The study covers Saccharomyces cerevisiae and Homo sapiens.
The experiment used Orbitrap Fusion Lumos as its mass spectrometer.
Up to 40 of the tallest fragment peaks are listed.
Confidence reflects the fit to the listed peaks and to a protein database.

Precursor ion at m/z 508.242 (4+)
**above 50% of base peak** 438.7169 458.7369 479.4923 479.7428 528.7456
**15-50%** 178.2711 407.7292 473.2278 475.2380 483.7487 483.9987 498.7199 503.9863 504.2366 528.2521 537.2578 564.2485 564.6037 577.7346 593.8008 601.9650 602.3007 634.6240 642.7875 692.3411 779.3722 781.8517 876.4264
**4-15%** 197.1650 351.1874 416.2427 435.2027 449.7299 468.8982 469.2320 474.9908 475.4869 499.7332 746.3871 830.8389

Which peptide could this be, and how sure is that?
KIKDTC(+57.02)IQS(+79.97)PSKEC(+57.02)QK
Certainty: very high, 99%
Also possible: none in contention

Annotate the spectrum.
  435.20 y3
  438.72 y7 2+
  473.23 y8-H3PO4 2+
  483.75 precursor-H3PO4 4+
  484.00 precursor-H3PO4 4+ isotope
  503.99 precursor-NH3 4+
  504.24 precursor-NH3 4+ isotope
  537.26 y9-H3PO4 2+
  564.25 y4
  577.73 y9-NH3 2+
  593.80 y10-H3PO4 2+
  634.62 y15 3+
  642.79 y10 2+
  692.34 y5
  746.39 b6
  779.37 y6
  781.85 y13-H3PO4 2+
  830.84 y13 2+
  876.43 y7

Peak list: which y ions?
y3, y4, y5, y6, y7, y10, y13 and y15.

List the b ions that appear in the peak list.
b6.

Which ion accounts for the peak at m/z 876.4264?
m/z 876.4264 is assigned as y7, that is, the last 7 residues (PSKECQK), charge 1+.